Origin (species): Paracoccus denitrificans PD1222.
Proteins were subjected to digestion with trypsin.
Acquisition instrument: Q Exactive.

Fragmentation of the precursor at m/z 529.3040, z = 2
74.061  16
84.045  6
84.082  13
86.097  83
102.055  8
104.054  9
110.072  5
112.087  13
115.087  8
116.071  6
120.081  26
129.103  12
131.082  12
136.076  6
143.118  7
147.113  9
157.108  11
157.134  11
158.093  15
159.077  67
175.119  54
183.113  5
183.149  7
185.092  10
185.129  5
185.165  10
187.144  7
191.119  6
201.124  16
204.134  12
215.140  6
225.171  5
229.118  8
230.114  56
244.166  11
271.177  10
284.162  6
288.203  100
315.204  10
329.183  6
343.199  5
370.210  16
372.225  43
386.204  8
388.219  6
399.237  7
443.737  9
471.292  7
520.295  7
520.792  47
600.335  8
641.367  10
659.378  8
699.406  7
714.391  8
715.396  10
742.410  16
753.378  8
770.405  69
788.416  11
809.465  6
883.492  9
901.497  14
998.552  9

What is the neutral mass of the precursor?
Computed: 1056.593 Da. Method: (m/z − 1.00728) × 2.

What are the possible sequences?
1. RLEEIELR - 0.99

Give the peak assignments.
y1 = 175.119 | y2 = 288.203 | y5 = 659.378 | y6 = 788.416 | y7 = 901.497 | b3 = 399.237 | b5 = 641.367 | b6 = 770.405 | b7 = 883.492 | y1-H2O = 157.108 | y1-NH3 = 158.093 | y2-NH3 = 271.177 | b6-NH3 = 753.378 | a6 = 742.410 | precursor-H2O++ = 520.295 | precursor-NH3++ = 520.792 | E-H2O immonium = 84.045 | L/I immonium = 86.097 | E immonium = 102.055 | R-NH3 immonium = 112.087

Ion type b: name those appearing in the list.
b3, b5, b6 and b7.

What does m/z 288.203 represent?
The identity of the m/z 288.203 peak is y2: the last 2 residues (LR), charge 1+.